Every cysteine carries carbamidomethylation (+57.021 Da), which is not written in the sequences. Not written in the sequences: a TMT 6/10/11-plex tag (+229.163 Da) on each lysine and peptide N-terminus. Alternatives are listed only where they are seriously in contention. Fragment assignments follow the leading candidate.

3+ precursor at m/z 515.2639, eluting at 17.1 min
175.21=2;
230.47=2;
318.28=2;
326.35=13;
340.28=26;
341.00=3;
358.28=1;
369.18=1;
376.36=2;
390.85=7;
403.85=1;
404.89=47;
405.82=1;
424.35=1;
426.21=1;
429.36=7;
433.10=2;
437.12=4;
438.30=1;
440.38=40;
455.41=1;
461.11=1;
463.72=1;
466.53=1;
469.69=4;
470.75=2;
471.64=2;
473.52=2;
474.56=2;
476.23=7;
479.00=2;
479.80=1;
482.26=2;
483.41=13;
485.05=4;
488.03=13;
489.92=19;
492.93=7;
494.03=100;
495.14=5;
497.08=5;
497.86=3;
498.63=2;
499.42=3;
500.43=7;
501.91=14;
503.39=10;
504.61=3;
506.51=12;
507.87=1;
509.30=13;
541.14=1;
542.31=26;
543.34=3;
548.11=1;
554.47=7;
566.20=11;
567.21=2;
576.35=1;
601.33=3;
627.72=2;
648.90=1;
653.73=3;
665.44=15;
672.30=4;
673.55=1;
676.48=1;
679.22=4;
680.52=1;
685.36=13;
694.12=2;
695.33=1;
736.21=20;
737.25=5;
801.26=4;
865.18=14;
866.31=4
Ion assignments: 175.21 is y1 +R | 437.12 is y3 +M[Oxidation]D | 566.20 is y4 +E | 665.44 is y5 +V | 736.21 is y6 +A | 865.18 is y7 +E | 501.91 is y8^2 +H | 429.36 is b2 +QA | 542.31 is b3 +L | 340.28 is b4^2 +H | 404.89 is b5^2 +E | 440.38 is b6^2 +A | 489.92 is b7^2 +V | 554.47 is b8^2 +E | 685.36 is b10^2 +M[Oxidation]D | 509.30 is precursor-18^3 | 438.30 is y3 isotope | 543.34 is b3 isotope | 567.21 is y4 isotope | 737.25 is y6 isotope | 866.31 is y7 isotope
Peptide: QALHEAVEM[Oxidation]DR 0.99
PTMs: oxidation on M9 | Error: +2.3 ppm | Explained intensity: 50% | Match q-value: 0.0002 | From protein: Alkaline phosphatase, tissue-nonspecific isozyme (ALPL, P05186) | Protein positions: 347-357 | Taxon: Homo sapiens

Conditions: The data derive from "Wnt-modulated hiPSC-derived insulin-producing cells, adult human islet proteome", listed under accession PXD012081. The sample was taken from Homo sapiens. The sample: run type: fraction series; material: hiPSC-derived pancreatic endocrine cells and adult pancreatic islets (mixed in TMT pool); extract: basic pH reversed-phase peptide fraction. Enzyme used for proteolysis: trypsin. Instrument: Orbitrap Fusion, CID. Low-resolution MS/MS; allow 0.5 m/z on fragment masses.